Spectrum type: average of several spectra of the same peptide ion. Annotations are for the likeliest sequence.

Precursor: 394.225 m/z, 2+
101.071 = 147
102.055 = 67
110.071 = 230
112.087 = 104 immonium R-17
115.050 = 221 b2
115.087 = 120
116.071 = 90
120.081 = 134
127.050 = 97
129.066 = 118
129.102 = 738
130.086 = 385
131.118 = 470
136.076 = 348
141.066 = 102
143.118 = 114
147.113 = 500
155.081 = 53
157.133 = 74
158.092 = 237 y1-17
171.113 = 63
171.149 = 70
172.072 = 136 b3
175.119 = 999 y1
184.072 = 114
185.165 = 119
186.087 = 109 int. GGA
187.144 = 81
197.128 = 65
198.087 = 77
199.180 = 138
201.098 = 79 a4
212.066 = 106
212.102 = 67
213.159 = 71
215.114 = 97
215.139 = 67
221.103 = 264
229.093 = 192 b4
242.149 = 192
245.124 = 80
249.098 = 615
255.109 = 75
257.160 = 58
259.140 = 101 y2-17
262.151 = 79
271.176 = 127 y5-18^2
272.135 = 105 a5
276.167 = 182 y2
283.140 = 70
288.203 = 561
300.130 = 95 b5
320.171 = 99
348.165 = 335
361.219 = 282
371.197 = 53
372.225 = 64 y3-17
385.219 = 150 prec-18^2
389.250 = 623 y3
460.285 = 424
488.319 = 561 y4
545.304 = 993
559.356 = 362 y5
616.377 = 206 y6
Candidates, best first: {"GGGGAVLTR": "near certain"}
PTMs: none
Elemental formula: C32H58N12O11
Calculated mass: 786.4348 Da
Share of listed intensity explained: 34%
Cleavages seen: 7 of 8
From protein: DNA-binding transcriptional dual regulator ModE (modE, P0A9G8)
Position in protein: 72-80
Organism: Escherichia coli
Stretches of unproven order: none

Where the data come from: The sample was prepared from Escherichia coli. Fragmentation: HCD.